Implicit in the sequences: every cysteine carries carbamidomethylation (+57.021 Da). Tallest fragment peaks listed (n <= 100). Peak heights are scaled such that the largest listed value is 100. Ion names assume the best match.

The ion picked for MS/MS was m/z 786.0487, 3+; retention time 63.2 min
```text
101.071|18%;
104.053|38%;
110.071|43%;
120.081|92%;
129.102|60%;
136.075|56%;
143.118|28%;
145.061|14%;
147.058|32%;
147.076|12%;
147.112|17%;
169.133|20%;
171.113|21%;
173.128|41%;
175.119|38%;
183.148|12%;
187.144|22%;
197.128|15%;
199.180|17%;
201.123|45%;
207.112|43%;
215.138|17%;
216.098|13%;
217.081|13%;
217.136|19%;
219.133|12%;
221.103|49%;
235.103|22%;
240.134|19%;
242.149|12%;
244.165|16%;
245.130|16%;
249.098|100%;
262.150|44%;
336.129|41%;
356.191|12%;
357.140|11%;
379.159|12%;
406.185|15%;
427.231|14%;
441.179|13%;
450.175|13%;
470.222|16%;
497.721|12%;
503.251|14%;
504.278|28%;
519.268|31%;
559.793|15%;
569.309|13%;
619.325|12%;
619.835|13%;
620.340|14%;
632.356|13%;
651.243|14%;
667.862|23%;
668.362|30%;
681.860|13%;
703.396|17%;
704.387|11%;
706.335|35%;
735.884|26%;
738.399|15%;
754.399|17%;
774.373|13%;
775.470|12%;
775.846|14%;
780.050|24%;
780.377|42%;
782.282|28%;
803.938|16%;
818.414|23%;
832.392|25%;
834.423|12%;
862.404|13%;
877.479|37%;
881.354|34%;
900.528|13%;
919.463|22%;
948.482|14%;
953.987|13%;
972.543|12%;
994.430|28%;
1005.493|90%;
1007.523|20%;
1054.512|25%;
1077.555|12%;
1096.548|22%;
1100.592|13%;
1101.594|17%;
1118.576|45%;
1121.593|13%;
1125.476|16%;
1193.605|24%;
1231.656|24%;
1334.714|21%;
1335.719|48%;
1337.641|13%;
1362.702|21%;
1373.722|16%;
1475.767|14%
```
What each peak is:
175.119 → y(1) +R
262.150 → y(2) +S
504.278 → y(4) +LE
706.335 → y(6) +SD
834.423 → y(7) +K
948.482 → y(8) +N
1005.493 → y(9) +G
503.251 → y(9)++
1118.576 → y(10) +I
559.793 → y(10)++
1231.656 → y(11) +L
1362.702 → y(12) +M
681.860 → y(12)++
1475.767 → y(13) +I
738.399 → y(13)++
953.987 → y(17)++
1054.512 → y(19)++ +SN
249.098 → b(2) +(pyro)-QH
336.129 → b(3) +S
450.175 → b(4) +N
651.243 → b(6) +SN
782.282 → b(7) +M
881.354 → b(8) +V
441.179 → b(8)++
994.430 → b(9) +I
497.721 → b(9)++
1125.476 → b(10) +M
217.081 → b(4)-NH3++
221.103 → a(2)
780.050 → parent-H2O+++
780.377 → parent-NH3+++
143.118 → internal IG-CO
171.113 → internal IG
217.136 → internal IM-CO
245.130 → internal IM
101.071 → immonium Q
104.053 → immonium M
110.071 → immonium H
Best match: (pyro)-QHSNSNMVIMLIGNKSDLESR
Probability: 99%
Also possible: none close
Modified residues: cyclisation to pyroglutamate on the N-terminus
Formula: C97H162N30O34S2
Theoretical neutral mass: 2355.1311 Da
Error: -2.9 ppm
Matched intensity: 45%
Organism: Homo sapiens
Observed mass: 2355.124 Da
Residues the ladder does not order: Q1-H2, S5-N6, S16-D17, L18-E19

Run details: The biological material was derived from Homo sapiens. Part of the Human Proteome Project chromosome-centric effort to find missing proteins in ejaculated human spermatozoa. Sperm proteins were fractionated and analysed by shotgun LC-MS/MS, with candidate missing proteins validated by targeted LC-SRM and antibody-based methods. Sample conditions: material: ejaculated spermatozoa. The proteins were cleaved with trypsin. These are HCD spectra.